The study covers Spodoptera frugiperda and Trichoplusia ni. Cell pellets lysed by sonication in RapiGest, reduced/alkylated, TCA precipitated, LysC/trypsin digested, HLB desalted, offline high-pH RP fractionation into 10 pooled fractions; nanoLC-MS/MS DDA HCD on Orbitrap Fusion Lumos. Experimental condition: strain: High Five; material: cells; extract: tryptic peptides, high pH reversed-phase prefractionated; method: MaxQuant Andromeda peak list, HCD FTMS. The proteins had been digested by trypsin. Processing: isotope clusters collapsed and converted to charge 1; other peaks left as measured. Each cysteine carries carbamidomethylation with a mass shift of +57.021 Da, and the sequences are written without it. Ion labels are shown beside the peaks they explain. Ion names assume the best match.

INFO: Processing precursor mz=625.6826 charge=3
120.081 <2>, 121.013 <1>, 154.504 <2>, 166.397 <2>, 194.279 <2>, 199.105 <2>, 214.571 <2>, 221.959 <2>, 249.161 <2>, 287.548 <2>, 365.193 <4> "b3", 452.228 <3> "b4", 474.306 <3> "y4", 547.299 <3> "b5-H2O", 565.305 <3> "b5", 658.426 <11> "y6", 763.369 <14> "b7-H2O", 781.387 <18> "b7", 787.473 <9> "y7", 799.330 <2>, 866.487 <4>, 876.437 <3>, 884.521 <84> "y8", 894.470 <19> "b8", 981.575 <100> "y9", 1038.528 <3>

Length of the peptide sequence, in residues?
Length: 17 residues.

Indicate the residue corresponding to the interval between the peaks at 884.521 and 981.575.
A difference of 97.054 is observed; it matches proline (P), residue mass 97.053.

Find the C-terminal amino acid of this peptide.
Arginine [R].

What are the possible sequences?
1) VQHSLSELPPEALVSLR (prob. 0.99)

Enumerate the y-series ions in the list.
y4, y6, y7, y8 and y9.

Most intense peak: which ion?
The m/z 981.575 peak is y9, meaning the last 9 residues (PPEALVSLR), charge 1+.

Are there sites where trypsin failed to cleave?
Missed sites: 0.

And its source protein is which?
Transportin-3 (LOC113497709, A0A7E5VXY6, Trichoplusia ni), residues 69 to 85.